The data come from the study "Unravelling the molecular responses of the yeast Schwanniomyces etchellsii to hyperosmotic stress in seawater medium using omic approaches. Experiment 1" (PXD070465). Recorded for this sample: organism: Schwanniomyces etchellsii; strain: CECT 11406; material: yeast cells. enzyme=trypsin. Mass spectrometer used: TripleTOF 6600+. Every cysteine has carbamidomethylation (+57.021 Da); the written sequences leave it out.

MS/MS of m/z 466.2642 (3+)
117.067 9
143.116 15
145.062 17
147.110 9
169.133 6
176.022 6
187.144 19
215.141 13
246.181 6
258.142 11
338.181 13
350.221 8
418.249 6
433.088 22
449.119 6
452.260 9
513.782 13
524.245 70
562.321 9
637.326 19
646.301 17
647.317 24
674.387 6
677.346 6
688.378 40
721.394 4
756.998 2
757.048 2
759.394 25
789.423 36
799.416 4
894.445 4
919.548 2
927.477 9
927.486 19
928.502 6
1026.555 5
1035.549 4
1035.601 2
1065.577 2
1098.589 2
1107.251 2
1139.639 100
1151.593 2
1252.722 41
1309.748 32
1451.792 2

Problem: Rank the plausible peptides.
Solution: SGILVHLDSTQVK
Confidence: very high, 99%

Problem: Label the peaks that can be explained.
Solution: a2 (117.067), b2 (145.062), y2 (246.181), b3 (258.142), int. LVH (350.221), y11+++ (418.249), y9++ (513.782), y5 (562.321), y6 (677.346), y8 (927.486), y9 (1026.555), y10 (1139.639), b11 (1151.593), y11 (1252.722), y12 (1309.748)